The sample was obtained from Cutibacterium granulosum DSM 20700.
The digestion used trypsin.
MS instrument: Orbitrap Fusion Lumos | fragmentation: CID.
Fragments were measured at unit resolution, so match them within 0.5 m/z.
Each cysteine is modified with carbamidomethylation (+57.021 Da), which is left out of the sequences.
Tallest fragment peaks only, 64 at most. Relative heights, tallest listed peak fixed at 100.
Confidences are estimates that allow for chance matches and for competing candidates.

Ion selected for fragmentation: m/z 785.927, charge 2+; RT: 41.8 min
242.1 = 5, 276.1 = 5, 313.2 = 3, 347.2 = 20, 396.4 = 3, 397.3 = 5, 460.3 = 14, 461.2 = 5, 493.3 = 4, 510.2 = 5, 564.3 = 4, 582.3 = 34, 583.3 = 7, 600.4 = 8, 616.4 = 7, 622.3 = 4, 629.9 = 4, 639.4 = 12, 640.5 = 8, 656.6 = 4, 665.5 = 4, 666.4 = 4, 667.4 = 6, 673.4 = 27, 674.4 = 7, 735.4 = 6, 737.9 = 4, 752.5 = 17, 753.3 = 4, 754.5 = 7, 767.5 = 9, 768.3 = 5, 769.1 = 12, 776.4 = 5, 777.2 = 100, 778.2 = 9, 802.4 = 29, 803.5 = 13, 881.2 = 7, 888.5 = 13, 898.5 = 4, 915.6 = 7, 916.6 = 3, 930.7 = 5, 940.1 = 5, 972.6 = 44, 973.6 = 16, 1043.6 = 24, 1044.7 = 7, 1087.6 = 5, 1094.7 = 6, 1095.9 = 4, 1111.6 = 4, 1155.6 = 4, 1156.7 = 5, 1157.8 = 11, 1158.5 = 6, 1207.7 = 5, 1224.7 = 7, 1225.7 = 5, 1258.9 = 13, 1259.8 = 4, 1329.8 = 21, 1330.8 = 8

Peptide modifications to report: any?
Negative.

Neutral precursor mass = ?
The expression (m/z − 1.00728) × 2 evaluates to 1569.839 Da.

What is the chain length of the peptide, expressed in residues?
It contains 16 residues.

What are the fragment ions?
b2 242.1; y2 276.1; b3 313.2; y3 347.2; b4-H2O 396.4; b4-NH3 397.3; y4 460.3; y4 13C 461.2; b6-NH3 582.3; b6-NH3 13C 583.3; y6 616.4; y13 2+ 629.9; b7-NH3 639.4; y14 2+ 665.5; y7 673.4; y7 13C 674.4; b8-NH3 752.5; b8-NH3 13C 753.3; precursor-H2O 2+ 777.2; y8 802.4; y8 13C 803.5; y9 915.6; y9 13C 916.6; y10 972.6; y10 13C 973.6; y11 1043.6; y11 13C 1044.7; b12 1111.6; y12 1157.8; b13-NH3 1207.7; b13 1224.7; b13 13C 1225.7; y13 1258.9; y13 13C 1259.8; y14 1329.8; y14 13C 1330.8

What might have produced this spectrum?
1. QIATNAGLEGGVIAEK [0.99]

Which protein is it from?
Chaperonin GroEL (groEL, U1F8I4), residues 450 to 465.

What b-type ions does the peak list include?
b2, b3, b12 and b13.

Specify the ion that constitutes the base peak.
m/z 777.2 corresponds to precursor-H2O 2+, i.e. the whole peptide after loss of water.

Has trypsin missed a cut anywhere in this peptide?
Missed cleavages: none.